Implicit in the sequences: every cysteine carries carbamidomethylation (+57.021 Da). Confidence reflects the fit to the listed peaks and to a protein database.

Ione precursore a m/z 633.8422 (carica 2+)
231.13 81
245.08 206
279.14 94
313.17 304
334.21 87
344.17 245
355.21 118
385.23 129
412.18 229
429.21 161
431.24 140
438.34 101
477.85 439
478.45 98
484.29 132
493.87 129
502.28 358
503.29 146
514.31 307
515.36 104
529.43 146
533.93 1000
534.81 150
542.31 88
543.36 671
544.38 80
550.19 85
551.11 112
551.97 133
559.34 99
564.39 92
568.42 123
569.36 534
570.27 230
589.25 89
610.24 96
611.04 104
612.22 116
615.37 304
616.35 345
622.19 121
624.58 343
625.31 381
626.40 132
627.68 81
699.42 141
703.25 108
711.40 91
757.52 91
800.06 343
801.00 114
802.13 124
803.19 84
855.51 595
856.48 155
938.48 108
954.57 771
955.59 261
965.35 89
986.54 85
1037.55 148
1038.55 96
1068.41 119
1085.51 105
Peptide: TQVKELGVVMY (very strong, 99%)
PTMs: none
Error: +0.7 ppm
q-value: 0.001
Peak labels:
- b(9), 954.57
- b(10)^2, 543.36
- b(8), 855.51
- b(9)^2, 477.85
- parent-H2O^2, 625.31
- y(2), 313.17
- b(9) 13C, 955.59
- y(3), 412.18
- a(4), 429.21
- b(8) 13C, 856.48
- y(9), 1037.55
- b(6), 699.42
- y(5) or b(5)-H2O, 568.42
- y(8), 938.48
- y(9) 13C, 1038.55

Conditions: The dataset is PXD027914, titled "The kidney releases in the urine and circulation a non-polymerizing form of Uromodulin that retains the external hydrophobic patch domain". Sample origin: Homo sapiens. Experimental condition: method: Orbitrap Fusion Lumos, chymotrypsin digest, CID. The proteins were cleaved with chymotrypsin. Fragmentation type: CID. Fragment tolerance: 0.5 m/z.